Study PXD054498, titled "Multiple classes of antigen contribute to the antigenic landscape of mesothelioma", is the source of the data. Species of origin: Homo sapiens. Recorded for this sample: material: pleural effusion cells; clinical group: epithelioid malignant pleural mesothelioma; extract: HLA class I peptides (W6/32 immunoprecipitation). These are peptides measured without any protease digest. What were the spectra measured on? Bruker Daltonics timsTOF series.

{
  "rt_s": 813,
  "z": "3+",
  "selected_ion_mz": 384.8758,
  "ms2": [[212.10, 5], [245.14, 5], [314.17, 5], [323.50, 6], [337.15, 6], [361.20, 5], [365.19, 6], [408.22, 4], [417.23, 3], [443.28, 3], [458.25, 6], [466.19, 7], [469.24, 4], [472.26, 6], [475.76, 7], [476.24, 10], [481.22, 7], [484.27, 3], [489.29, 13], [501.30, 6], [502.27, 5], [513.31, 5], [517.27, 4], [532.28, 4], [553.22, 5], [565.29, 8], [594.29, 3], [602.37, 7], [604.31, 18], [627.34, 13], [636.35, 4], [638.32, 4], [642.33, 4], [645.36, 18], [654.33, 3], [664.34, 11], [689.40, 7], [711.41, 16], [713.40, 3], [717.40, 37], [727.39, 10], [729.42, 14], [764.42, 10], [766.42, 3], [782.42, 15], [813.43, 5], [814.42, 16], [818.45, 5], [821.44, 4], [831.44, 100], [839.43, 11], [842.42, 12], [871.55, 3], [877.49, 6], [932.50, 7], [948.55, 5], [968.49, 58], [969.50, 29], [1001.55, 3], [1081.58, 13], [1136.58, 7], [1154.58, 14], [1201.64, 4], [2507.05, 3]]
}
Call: ALHNLDRKW
Conf.: 99%
Could also be: none in contention
Elemental formula: C52H81N17O13
Calculated mass: 1151.6200 Da
Mass error: -12.5 ppm
From protein: Serine/arginine-rich splicing factor 10 (SRSF10, O75494)
Species: Homo sapiens
Ion assignments:
y3++: 245.14
y7+++: 323.50
y8+++: 361.20
internal LHN: 365.19
y3-NH3+: 472.26
y7-H2O++: 475.76
y7-NH3++: 476.24
y3+: 489.29
internal LDRK: 513.31
b5-NH3+: 532.28
y4+: 604.31
a6+: 636.35
b6+: 664.34
y5+: 717.40
y6-H2O+: 813.43
y6-NH3+: 814.42
y6+: 831.44
b8+: 948.55
y7+: 968.49
y7+ iso1: 969.50
y8+: 1081.58